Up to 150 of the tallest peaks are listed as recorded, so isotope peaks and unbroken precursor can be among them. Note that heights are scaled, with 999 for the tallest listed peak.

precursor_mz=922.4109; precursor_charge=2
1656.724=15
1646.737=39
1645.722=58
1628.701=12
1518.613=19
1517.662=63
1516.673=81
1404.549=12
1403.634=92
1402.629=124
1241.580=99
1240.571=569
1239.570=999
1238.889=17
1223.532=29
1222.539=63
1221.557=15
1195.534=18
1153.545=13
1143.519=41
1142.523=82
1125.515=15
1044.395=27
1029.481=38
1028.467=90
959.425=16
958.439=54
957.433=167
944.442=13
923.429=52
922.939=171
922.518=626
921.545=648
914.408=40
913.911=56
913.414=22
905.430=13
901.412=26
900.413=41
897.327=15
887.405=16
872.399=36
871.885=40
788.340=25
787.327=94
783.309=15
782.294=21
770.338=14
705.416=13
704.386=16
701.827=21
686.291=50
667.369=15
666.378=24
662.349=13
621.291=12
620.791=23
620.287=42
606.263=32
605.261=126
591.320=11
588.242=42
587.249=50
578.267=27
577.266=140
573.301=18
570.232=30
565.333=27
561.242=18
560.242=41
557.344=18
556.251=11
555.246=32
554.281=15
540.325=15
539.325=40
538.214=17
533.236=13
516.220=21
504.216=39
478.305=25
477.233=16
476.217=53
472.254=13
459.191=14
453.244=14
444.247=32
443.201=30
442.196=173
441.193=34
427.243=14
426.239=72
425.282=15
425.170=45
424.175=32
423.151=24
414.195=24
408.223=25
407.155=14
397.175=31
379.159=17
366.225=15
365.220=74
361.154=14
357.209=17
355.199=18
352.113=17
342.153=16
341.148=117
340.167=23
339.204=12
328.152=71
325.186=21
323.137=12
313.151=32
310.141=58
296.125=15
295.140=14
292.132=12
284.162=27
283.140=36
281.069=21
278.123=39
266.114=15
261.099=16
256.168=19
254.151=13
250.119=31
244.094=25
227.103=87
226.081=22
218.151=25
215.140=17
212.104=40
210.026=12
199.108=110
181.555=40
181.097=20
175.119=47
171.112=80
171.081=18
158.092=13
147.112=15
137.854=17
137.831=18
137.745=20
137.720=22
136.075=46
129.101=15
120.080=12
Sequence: TPENYPNAGLTMNYCR
Conf.: very high
Mods: none
Elemental formula: C78H118N22O26S2
Precursor error: +2.4 ppm
Matched intensity: 58%
Cleavages seen: 13 of 15
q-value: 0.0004
Observed mass: 1842.807 Da
Matched peaks: 1239.570 is y11 | 1240.571 is y11 M+1 | 442.196 is b4 | 957.433 is y8 | 577.266 is a5 | 605.261 is b5 | 1402.629 is y12 | 341.148 is internal PEN | 199.108 is b2 | 1241.580 is y11 M+2 | 787.327 is y6 | 1403.634 is y12 M+1 | 1028.467 is y9 | 227.103 is internal PE | 1142.523 is y10 | 1516.673 is y13 | 171.112 is a2 | 328.152 is b3 | 1222.539 is y11-NH3 | 310.141 is b3-H2O | 1645.722 is y14 | 913.911 is p-NH3^2 | 958.439 is y8 M+1 | 587.249 is b5-H2O | 175.119 is y1 | 136.075 is immonium Y | 425.170 is b4-NH3 | 588.242 is b5-NH3 | 620.287 is y11^2 | 900.413 is y7 | 1143.519 is y10 M+1 | 871.885 is y15^2 | 212.104 is internal PN | 914.408 is p-NH3^2 M+1 | 1646.737 is y14 M+1 | 283.140 is internal PNA | 441.193 is y3 | 555.246 is y4 | 606.263 is b5 M+1 | 443.201 is b4 M+1 | 1223.532 is y11-NH3 M+1 | 578.267 is a5 M+1 | 901.412 is y7 M+1 | 244.094 is internal EN | 620.791 is y11^2 M+1 | 913.414 is p-H2O^2 | 226.081 is internal EN-H2O | 701.827 is y12^2 | 181.097 is b2-H2O | 215.140 is internal LT | 538.214 is y4-NH3 | 342.153 is internal PEN M+1 | 261.099 is y2-NH3 | 887.405 is b8 | 1221.557 is y11-H2O | 407.155 is internal ENY | 158.092 is y1-NH3 | 1628.701 is y14-NH3 | 323.137 is internal PEN-H2O | 621.291 is y11^2 M+2 | 556.251 is y4 M+1

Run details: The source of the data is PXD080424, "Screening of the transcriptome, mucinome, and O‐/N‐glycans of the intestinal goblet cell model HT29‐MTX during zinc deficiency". Sample organism: Homo sapiens. The digest was prepared with trypsin. Acquired on Orbitrap Eclipse with HCD.